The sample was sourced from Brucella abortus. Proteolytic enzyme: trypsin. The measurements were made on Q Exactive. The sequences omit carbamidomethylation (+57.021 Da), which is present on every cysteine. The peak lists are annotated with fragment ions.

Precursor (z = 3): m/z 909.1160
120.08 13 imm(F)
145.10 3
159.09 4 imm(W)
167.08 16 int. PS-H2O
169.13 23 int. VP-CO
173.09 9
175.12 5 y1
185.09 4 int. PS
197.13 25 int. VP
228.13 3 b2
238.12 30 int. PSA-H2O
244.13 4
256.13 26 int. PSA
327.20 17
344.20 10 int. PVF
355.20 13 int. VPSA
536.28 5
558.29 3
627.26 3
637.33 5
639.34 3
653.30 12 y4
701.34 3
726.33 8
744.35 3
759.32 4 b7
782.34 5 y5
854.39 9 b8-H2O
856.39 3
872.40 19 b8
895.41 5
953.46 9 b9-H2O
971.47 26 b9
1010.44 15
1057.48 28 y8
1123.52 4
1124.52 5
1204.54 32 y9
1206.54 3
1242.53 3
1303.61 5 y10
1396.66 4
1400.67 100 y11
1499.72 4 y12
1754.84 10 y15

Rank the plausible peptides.
VQADEDTLVPSAVPVFFGAEWYER (high)

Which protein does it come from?
NADH-quinone oxidoreductase subunit C (nuoC, Q57DU9), residues 92 to 115.

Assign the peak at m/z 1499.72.
The signal at m/z 1499.72 corresponds to y12, namely the last 12 residues (VPVFFGAEWYER), charge 1+.